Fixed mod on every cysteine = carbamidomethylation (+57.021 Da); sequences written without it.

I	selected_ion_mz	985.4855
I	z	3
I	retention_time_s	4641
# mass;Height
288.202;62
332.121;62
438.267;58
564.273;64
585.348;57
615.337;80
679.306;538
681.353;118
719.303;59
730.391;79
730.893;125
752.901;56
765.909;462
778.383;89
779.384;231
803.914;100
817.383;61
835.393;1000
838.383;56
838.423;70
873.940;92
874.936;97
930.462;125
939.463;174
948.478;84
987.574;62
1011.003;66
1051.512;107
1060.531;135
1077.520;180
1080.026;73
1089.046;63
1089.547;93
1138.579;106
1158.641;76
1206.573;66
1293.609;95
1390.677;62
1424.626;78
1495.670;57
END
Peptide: GDIHQGPAVLGLAMVAMSEELGVDM[+15.9949]EIR
Certainty: near certain
Modified residues: oxidation on M25
Elemental formula: C125H208N34O42S3
Mass error: -0.0 ppm
Share of listed intensity explained: 80%
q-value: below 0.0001
Protein match: 26S proteasome non-ATPase regulatory subunit 2 homolog A (RPN1A, Q9SIV2)
Observed mass: 2953.435 Da
Residues whose order the peaks leave open: G1-L12, M14-V15, M25-E26
Annotated peaks:
mz,ion
288.202,y2
564.273,y4
679.306,y5
778.383,y6
835.393,y7
948.478,y8
1077.520,y9
1206.573,y10
1293.609,y11
1424.626,y12
1495.670,y13
1158.641,b12
615.337,b13++
730.391,b15++
765.909,b16++
874.936,b18++
939.463,b19++
1060.531,b21++
1089.046,b22++
1138.579,b23++
1390.677,b27++
817.383,y7-H2O
930.462,y8-H2O
1051.512,b21-H2O++
1080.026,b22-H2O++
730.893,b15++ isotope
1089.547,b22++ isotope

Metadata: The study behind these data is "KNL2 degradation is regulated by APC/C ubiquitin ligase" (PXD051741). The sample was obtained from Arabidopsis thaliana. Recorded for this sample: extract: IgG bead affinity purification, in-gel tryptic digest. Digest: trypsin. Recorded on maXis.